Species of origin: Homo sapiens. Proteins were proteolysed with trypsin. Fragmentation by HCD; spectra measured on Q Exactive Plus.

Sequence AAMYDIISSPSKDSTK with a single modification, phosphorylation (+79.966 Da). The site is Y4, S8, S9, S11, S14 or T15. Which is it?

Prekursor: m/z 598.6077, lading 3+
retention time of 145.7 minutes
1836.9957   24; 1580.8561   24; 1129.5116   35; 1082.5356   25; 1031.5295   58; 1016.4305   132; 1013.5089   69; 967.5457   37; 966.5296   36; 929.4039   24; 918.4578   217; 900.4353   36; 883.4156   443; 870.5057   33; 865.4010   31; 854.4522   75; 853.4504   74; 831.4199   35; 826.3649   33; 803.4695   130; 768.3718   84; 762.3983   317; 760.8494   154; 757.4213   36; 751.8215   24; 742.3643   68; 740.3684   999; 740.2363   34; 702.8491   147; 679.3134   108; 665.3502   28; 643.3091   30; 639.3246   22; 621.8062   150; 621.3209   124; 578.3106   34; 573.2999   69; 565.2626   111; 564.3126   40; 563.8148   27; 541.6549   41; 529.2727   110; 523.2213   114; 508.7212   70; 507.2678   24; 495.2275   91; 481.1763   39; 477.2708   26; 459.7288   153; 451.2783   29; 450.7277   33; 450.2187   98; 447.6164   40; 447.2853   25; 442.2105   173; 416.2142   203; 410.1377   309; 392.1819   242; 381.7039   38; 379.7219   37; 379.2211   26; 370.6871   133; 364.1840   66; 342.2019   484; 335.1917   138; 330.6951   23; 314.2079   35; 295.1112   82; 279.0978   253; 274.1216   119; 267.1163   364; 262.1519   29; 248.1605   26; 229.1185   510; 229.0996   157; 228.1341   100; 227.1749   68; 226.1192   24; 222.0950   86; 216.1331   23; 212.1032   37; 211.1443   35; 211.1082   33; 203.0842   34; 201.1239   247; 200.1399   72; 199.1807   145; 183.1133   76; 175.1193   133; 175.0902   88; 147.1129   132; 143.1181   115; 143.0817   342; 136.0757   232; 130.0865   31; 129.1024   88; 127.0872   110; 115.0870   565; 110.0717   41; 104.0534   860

S9 is the modified position, so the peptide reads AAMYDIISS(ph)PSKDSTK. b8 at 865.4010 and y8 at 929.4039 can be explained by S9 but not by S8. y7²⁺ at 381.7039, y6 at 665.3502 and y7 at 762.3983 can be explained by S9 but not by S11. Checked against y10²⁺ at 565.2626, y11²⁺ at 621.8062 and y9 at 1016.4305: S9 fits, no fit for Y4.

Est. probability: 99%
Fragment matches:
104.0534 → immonium M
115.0870 → a2
342.2019 → internal-DII
143.0817 → b2
762.3983 → y7
410.1377 → internal-MYD
392.1819 → internal-YDI
136.0757 → immonium Y
918.4578 → y9-H3PO4
416.2142 → y8-H3PO4²⁺
760.8494 → y13²⁺
459.7288 → y9-H3PO4²⁺
621.8062 → y11²⁺
335.1917 → y3
147.1129 → y1
1016.4305 → y9
274.1216 → b3
523.2213 → internal-MYDI
565.2626 → y10²⁺
679.3134 → y12²⁺
450.2187 → y4
129.1024 → y1-H2O
508.7212 → y9²⁺
1031.5295 → y10-H3PO4
481.1763 → internal-AMYD
381.7039 → y7²⁺
831.4199 → y8-H3PO4
314.2079 → internal-IIS
1129.5116 → y10
578.3106 → y5
826.3649 → y14²⁺
130.0865 → y1-NH3
865.4010 → b8
665.3502 → y6
248.1605 → y2
929.4039 → y8